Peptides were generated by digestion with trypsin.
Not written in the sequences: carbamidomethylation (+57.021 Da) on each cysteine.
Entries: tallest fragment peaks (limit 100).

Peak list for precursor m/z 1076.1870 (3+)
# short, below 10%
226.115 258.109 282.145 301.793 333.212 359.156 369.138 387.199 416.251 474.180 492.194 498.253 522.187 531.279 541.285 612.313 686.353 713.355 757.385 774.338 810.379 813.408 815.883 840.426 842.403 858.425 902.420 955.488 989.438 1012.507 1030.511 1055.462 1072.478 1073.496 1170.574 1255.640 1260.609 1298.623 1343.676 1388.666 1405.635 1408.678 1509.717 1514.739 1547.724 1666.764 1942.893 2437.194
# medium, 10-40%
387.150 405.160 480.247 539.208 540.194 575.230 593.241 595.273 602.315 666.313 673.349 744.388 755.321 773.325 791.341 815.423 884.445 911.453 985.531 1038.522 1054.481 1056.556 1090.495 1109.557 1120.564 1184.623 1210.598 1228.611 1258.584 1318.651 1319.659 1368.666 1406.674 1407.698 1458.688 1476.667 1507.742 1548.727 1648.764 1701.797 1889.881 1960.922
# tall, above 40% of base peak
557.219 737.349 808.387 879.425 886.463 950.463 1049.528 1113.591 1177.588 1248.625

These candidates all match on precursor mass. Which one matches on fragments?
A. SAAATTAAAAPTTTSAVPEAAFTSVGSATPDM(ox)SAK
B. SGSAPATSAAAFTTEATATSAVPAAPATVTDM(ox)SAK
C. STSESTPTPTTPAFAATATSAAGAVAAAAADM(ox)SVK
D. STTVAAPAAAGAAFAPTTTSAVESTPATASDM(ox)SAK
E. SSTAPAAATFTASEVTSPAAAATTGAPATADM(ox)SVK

Option C, STSESTPTPTTPAFAATATSAAGAVAAAAADM(ox)SVK. Matched b and y ions per candidate: 1 for A, 0 for B, 28 for C, 1 for D and 5 for E.

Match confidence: 0.99
Annotation:
333.212  y3
480.247  y4
595.273  y5
666.313  y6
737.349  y7
808.387  y8
879.425  y9
950.463  y10
1049.528  y11
1120.564  y12
1177.588  y13
1248.625  y14
1319.659  y15
1406.674  y16
1507.742  y17
840.426  y19 2+
911.453  y21 2+
405.160  b4
492.194  b5
593.241  b6
791.341  b8
989.438  b10
1090.495  b11
1258.584  b13
1405.635  b14
1476.667  b15
1547.724  b16
1648.764  b17
416.251  y4-CH4SO
531.279  y5-CH4SO
602.315  y6-CH4SO
673.349  y7-CH4SO
744.388  y8-CH4SO
815.423  y9-CH4SO
886.463  y10-CH4SO
985.531  y11-CH4SO
1113.591  y13-CH4SO
1184.623  y14-CH4SO
1388.666  y16-H2O
1260.609  y28-NH3 2+
258.109  b3-H2O
387.150  b4-H2O
474.180  b5-H2O
575.230  b6-H2O
773.325  b8-H2O
1072.478  b11-H2O
1458.688  b15-H2O
1701.797  b18-H2O
1889.881  b20-H2O
1960.922  b21-H2O
387.199  internal PAFA
498.253  internal PTPTT
1548.727  b16 isotope